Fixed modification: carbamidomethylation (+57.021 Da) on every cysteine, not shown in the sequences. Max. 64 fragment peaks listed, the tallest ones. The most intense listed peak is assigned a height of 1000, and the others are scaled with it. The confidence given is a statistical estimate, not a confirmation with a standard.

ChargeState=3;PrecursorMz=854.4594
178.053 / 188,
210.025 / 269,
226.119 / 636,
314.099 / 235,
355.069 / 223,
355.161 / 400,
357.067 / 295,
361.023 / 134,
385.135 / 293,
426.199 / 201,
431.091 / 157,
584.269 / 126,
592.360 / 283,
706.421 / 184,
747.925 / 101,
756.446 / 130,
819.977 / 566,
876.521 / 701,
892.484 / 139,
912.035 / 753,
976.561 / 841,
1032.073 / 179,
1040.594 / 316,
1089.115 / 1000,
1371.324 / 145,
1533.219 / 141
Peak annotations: int PQ = 226.119 | b3 = 314.099 | int PQE = 355.161 | b4 = 385.135 | int APQE = 426.199 | y10^2+ = 592.360 | y12^2+ = 706.421 | y14^2+ = 819.977 | y15^2+ = 876.521 | y16^2+ = 912.035 | y17^2+ = 976.561 | y18-17^2+ = 1032.073 | y18^2+ = 1040.594 | y19^2+ = 1089.115
Peptide: (-17.03)-QSDAPQEALQVLDIVLRELPTSR
How sure: fairly high, 90%
Modified residues: cyclisation to pyroglutamate on the N-terminus | Calculated monoisotopic mass: 2560.3497 Da | Error: +2.6 ppm | Share of listed intensity explained: 76% | Bonds covered: 9 of 22 | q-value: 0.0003 | Measured neutral mass: 2560.356 Da

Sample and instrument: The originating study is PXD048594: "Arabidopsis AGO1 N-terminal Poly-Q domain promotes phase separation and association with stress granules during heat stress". The sample was obtained from Arabidopsis thaliana. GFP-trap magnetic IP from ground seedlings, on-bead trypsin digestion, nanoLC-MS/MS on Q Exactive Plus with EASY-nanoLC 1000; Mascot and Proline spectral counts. Sample details: material: seedlings, GFP immunoprecipitate. The proteins underwent trypsin digestion. The mass spectrometer was Q Exactive Plus.